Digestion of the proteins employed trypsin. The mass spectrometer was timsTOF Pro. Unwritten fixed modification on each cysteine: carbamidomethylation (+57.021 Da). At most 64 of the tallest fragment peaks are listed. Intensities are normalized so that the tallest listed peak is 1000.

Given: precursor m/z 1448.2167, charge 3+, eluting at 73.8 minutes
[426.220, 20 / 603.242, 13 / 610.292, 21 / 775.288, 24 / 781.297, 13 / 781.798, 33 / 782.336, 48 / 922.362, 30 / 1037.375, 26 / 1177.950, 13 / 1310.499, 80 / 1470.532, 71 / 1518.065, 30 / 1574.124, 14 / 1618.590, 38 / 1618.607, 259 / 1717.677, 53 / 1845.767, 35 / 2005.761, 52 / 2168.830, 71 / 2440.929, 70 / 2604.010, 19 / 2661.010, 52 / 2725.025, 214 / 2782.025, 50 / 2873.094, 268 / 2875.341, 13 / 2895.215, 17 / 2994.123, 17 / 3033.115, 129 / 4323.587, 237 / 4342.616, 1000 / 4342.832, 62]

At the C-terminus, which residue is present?
Arginine [R].

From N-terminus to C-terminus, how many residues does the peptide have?
37 residues long.

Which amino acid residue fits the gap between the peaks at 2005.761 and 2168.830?
It works out to 163.069, which fits tyrosine (Y) (residue mass 163.063).

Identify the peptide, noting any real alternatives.
CVVDEGDFDCICPDGYSGQYCQVGPDDCYEGDGQSYR
Estimated probability: 0.99

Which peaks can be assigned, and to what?
610.292: y5, 782.336: y7, 781.297: y13++, 1618.607: y14, 1717.677: y15, 2005.761: y17, 2168.830: y18, 2440.929: y21, 2604.010: y22, 2661.010: y23, 2873.094: y25, 3033.115: y26, 603.242: b5, 775.288: b7, 922.362: b8, 1037.375: b9, 1310.499: b11, 1470.532: b12, 2725.025: b23, 2782.025: b24, 2994.123: b26, 4342.616: precursor